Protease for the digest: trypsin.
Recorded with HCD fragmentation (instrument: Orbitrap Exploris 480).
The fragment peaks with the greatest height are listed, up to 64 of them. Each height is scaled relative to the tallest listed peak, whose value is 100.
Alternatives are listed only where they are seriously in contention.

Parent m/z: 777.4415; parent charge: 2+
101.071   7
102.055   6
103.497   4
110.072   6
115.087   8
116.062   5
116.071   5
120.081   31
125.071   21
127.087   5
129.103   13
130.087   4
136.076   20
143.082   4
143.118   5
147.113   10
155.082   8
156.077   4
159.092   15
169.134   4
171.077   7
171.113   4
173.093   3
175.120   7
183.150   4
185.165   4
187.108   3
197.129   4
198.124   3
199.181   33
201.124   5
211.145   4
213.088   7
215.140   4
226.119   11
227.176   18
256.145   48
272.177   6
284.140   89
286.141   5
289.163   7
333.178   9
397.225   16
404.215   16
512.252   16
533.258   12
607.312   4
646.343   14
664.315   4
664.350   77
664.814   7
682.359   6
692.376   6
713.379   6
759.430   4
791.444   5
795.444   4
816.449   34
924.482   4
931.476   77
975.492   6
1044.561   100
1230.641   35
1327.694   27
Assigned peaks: 147.113 (y1), 333.178 (y3), 404.215 (y4), 533.258 (y5), 646.343 (y6), 759.430 (y7), 816.449 (y8), 931.476 (y9), 1044.561 (y10), 1230.641 (y11), 1327.694 (y12), 664.350 (y12^2+), 227.176 (b2), 795.444 (b7), 129.103 (y1-H2O), 130.087 (y1-NH3), 607.312 (y11-NH3^2+), 199.181 (a2), 143.118 (int GL-CO), 171.113 (int GL), 183.150 (int LP-CO), 211.145 (int LP), 256.145 (int PW-CO), 284.140 (int PW), 286.141 (int IDG), 397.225 (int LPW), 512.252 (int PWID), 682.359 (int PWIDGL), 102.055 (imm. E), 159.092 (imm. W)
Best candidate: LLPWIDGLLEAGEK
Certainty: 0.90
Modifications: none
Molecular formula: C73H116N16O21
Theoretical neutral mass: 1552.8501 Da
Precursor error: +11.8 ppm
Observed mass: 1552.868 Da
Order taken from the database: G12-E13